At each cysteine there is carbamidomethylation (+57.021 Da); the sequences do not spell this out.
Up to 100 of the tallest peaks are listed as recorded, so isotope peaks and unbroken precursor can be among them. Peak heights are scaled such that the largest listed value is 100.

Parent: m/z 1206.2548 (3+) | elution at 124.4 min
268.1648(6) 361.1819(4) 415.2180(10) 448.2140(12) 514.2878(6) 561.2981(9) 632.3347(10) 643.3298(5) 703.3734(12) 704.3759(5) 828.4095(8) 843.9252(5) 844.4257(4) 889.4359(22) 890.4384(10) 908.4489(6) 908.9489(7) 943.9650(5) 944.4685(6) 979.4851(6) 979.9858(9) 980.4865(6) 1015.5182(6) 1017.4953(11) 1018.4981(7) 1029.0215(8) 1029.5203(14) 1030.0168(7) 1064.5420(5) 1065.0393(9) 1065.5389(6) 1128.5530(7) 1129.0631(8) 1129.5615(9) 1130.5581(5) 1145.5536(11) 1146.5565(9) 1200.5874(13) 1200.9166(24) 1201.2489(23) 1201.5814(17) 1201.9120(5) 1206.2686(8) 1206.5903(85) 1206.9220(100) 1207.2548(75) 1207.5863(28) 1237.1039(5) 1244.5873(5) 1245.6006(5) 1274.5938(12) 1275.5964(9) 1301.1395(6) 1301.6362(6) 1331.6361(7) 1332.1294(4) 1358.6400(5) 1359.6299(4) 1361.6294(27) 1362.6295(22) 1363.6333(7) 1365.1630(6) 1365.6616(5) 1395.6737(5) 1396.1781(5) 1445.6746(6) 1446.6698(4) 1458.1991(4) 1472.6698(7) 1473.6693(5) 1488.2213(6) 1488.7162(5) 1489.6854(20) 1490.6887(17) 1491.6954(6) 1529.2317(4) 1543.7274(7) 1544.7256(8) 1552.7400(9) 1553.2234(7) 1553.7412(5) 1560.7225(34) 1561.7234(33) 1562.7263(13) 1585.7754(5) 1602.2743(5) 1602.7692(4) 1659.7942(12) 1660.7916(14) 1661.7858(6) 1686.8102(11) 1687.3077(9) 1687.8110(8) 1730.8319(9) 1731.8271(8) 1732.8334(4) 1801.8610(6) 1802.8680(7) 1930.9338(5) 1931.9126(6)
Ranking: {"LTAEVENAKCQNSKLEAAVAQSEQQGEAALSDAR": "near certain, 99%"}
Mods: only the fixed ones
Molecular formula: C147H246N46O58S
Theoretical neutral mass: 3615.7435 Da
Bonds covered: 23 of 33
Order not shown by the fragments: L1-E4, N7-A8, K9-Q11, K14-L15, G26-E27, D32-R34
Peak annotations: b3-18 (268.1648), y3 (361.1819), b4 (415.2180), y4 (448.2140), b5 (514.2878), y5 (561.2981), y6 (632.3347), b6 (643.3298), y7 (703.3734), y7+i (704.3759), b8 (828.4095), b15^2 (843.9252), b15^2+i (844.4257), y9 (889.4359), y9+i (890.4384), b16^2 (908.4489), b16^2+i (908.9489), b17^2 (943.9650), b17^2+i (944.4685), b18^2 (979.4851), b18^2+i (979.9858), b18^2+2i (980.4865), y10 (1017.4953), y10+i (1018.4981), b19^2 (1029.0215), b19^2+i (1029.5203), b19^2+2i (1030.0168), b20^2 (1064.5420), b20^2+i (1065.0393), b20^2+2i (1065.5389), y11 (1145.5536), y11+i (1146.5565), precursor-17^3 (1200.5874), precursor-17^3+i (1200.9166), precursor-17^3+2i (1201.2489), precursor-17^3+3i (1201.5814), b11 (1244.5873), b11+i (1245.6006), y12 (1274.5938), y12+i (1275.5964), b12 (1358.6400), y13 (1361.6294), y13+i (1362.6295), y13+2i (1363.6333), b13 (1445.6746), b13+i (1446.6698), y14-17 (1472.6698), y14-17+i (1473.6693), y14 (1489.6854), y14+i (1490.6887), y14+2i (1491.6954), y15 (1560.7225), y15+i (1561.7234), y15+2i (1562.7263), y16 (1659.7942), y16+i (1660.7916), y16+2i (1661.7858), y17 (1730.8319), y17+i (1731.8271), y17+2i (1732.8334), y18 (1801.8610), y18+i (1802.8680)

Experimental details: Organisms in this study: Homo sapiens and Mus musculus. Cleavage enzyme: trypsin. Data acquired on Q Exactive.